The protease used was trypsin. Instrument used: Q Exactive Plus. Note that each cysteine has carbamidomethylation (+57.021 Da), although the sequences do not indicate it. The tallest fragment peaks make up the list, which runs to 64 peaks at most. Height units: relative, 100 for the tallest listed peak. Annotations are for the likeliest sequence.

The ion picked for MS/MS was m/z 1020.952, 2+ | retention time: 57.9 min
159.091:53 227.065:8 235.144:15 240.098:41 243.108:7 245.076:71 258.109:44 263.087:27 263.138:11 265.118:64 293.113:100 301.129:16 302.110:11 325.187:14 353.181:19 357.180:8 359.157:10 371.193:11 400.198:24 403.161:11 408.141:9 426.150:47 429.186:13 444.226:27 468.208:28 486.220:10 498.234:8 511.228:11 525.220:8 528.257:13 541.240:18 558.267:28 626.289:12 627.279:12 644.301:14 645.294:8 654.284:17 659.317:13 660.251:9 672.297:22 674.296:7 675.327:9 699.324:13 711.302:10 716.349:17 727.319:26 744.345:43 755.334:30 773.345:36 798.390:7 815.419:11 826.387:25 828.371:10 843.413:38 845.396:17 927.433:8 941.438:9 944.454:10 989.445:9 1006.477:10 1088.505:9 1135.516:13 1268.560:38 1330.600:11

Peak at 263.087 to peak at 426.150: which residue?
The gap comes to 163.063. The residue that fits is tyrosine (Y), residue mass 163.063.

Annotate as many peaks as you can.
159.091  W immonium
235.144  internal VY-CO
240.098  b(2)-H2O
243.108  internal QN
245.076  y(2)-H2O
258.109  b(2)
263.087  y(2)
263.138  internal VY
265.118  internal YE-CO
293.113  internal YE
301.129  internal NW
353.181  b(3)-H2O
357.180  internal QID
371.193  b(3)
400.198  internal NWV
403.161  internal DWT
408.141  y(3)-H2O
426.150  y(3)
429.186  internal QNW
444.226  internal PAFQ
468.208  b(4)-H2O
486.220  b(4)
525.220  y(4)
528.257  internal QNWV
558.267  internal PAFQN
644.301  a(5)
654.284  b(5)-H2O
672.297  b(5)
711.302  y(5)
744.345  internal PAFQNW
755.334  b(6)-H2O
773.345  b(6)
941.438  b(8)
1088.505  b(9)
1268.560  y(10)
1330.600  b(11)

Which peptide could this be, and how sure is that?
{"EQIDWTPAFQNWVYED": 0.99}

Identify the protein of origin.
Nucleoside diphosphate kinase (NEZAVI_LOCUS5483, A0A9P0H2L0), residues 138 to 153.

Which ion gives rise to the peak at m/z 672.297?
Identity of m/z 672.297: b(5) - the first 5 residues (EQIDW), charge 1+.

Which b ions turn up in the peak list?
b2, b3, b4, b5, b6, b8, b9 and b11.